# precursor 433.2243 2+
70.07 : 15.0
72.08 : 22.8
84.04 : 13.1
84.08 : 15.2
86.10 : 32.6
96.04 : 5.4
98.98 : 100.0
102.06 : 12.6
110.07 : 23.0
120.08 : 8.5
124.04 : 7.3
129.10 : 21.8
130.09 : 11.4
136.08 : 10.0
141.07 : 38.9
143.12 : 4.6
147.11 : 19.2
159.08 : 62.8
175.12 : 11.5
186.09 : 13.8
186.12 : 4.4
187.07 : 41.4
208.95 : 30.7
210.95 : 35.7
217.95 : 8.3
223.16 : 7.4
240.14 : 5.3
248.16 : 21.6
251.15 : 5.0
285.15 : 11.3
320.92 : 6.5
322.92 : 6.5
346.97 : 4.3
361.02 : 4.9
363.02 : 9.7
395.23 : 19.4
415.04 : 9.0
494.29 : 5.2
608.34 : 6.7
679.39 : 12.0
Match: GEANVFTK
Probability: 0.99
Formula: C38H60N10O13
Theoretical neutral mass: 864.4341 Da
Precursor error: -0.1 ppm
Bonds covered: 6 of 7
From protein: Serine/threonine-protein kinase RIO2 (Riok2, Q9CQS5)
Location: 519-526
Organism: Mus musculus
Neutral mass: 864.434 Da
Order taken from the database: G1-E2
Fragment annotation: {"Imm-V": 72.08, "Imm-E-18": 84.04, "Imm-K-17": 84.08, "Imm-E": 102.06, "Imm-F": 120.08, "y1-18": 129.10, "y1-17": 130.09, "y1": 147.11, "a2": 159.08, "b2": 187.07, "y2": 248.16, "internal ANV": 285.15, "y3": 395.23, "y4": 494.29, "y5": 608.34, "y6": 679.39}

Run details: Source organism: Mus musculus. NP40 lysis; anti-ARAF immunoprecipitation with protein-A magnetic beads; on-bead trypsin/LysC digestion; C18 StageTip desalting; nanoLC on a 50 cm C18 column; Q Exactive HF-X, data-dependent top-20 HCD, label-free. The proteins were cleaved with trypsin. Which instrument and fragmentation? Q Exactive HF-X and HCD.